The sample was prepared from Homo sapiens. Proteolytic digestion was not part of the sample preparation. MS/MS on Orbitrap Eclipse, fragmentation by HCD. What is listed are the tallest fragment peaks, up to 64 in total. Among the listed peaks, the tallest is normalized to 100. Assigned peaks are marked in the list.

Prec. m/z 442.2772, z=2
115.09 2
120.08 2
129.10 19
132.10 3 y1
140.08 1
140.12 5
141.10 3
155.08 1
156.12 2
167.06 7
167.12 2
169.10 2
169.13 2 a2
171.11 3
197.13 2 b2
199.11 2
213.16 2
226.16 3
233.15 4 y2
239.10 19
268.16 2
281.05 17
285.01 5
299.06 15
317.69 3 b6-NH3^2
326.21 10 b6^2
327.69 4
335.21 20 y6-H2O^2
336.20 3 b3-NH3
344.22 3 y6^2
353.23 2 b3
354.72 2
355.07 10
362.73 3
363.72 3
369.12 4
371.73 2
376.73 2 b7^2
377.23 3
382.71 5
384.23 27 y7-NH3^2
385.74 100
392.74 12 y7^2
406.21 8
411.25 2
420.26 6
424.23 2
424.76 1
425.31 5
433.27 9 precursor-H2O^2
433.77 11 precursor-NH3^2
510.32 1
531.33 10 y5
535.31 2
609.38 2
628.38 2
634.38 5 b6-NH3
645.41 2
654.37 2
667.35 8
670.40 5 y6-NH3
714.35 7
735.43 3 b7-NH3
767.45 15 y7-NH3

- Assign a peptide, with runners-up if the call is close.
  VPRAARTL - 95%